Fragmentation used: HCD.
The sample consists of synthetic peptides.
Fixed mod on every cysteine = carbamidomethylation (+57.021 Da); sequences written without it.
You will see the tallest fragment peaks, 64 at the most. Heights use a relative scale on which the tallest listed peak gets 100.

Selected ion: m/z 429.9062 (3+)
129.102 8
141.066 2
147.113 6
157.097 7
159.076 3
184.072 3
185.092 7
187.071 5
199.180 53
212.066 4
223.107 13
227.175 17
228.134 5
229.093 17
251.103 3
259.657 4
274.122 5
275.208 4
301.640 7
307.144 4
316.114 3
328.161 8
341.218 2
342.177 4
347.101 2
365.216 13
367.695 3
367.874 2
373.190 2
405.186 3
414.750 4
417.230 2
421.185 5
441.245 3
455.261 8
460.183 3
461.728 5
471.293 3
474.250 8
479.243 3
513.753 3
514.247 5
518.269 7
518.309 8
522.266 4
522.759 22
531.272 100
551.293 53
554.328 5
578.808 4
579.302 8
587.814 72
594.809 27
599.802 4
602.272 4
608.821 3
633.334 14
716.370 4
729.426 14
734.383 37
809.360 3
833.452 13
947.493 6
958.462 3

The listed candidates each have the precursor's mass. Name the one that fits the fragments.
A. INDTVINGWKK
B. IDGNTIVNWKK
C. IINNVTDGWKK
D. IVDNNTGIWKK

C = IINNVTDGWKK.

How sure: very high
Assigned peaks: 129.102 [y1-H2O], 147.113 [y1], 199.180 [a2], 227.175 [b2], 228.134 [int(IN)], 229.093 [int(NN)], 259.657 [y4^2+], 275.208 [y2], 328.161 [int(NNV)], 341.218 [b3], 342.177 [int(INN)], 367.695 [y6^2+], 417.230 [y7^2+], 441.245 [int(INNV)], 455.261 [b4], 460.183 [int(TDGW)], 474.250 [y8^2+], 518.309 [y4], 522.266 [y9-H2O^2+], 522.759 [y9-NH3^2+], 531.272 [y9^2+], 554.328 [b5], 578.808 [y10-H2O^2+], 579.302 [y10-NH3^2+], 587.814 [y10^2+], 633.334 [y5], 716.370 [y6-H2O], 734.383 [y6], 833.452 [y7], 947.493 [y8]